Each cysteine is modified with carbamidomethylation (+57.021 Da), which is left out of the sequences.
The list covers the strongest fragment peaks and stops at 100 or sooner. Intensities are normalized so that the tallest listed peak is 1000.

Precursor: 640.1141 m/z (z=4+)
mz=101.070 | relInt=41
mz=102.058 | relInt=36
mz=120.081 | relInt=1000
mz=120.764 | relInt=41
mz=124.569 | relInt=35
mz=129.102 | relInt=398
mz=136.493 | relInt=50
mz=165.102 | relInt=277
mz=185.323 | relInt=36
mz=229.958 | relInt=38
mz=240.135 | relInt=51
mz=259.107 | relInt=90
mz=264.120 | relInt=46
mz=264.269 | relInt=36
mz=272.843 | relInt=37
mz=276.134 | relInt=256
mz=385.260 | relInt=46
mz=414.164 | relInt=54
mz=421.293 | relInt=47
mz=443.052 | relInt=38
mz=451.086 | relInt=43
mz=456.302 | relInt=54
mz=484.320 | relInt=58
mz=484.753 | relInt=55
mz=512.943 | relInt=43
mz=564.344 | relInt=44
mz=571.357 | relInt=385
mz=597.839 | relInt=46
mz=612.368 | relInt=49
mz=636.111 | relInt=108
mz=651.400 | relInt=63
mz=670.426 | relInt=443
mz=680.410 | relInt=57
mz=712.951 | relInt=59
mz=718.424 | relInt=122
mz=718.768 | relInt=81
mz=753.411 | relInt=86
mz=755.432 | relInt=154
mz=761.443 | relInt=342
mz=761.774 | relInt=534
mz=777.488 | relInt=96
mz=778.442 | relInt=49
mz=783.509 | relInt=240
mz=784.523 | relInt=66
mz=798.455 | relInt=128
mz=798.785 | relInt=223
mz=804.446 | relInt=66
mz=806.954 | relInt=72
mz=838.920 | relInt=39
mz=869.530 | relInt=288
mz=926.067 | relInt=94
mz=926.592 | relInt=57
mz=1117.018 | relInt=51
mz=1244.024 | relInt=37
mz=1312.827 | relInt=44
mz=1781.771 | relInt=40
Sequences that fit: {"FQENSTIGQKIALSEKIVSVLPR": "99%"}
Modified residues: none | Molecular formula: C114H193N31O35 | Calculated monoisotopic mass: 2556.4275 Da | Observed mass: 2556.427 Da | Order not shown by the fragments: F1-Q2, G8-K10, I11-L13, S14-E15, L21-R23
Fragment assignments: imm. Q 101.070, imm. F 120.081, b2-NH3+ 259.107, b2+ 276.134, y3+ 385.260, y8++ 456.302, y4+ 484.320, y10++ 564.344, y5+ 571.357, y11-NH3++ 612.368, y18+++ 651.400, y6+ 670.426, y19+++ 680.410, y13++ 712.951, y20+++ 718.424, y21+++ 761.443, y21+++ isotope 761.774, y7+ 783.509, y16++ 869.530, y17++ 926.067

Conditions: Species sampled: Homo sapiens. Precursor fragmentation: HCD.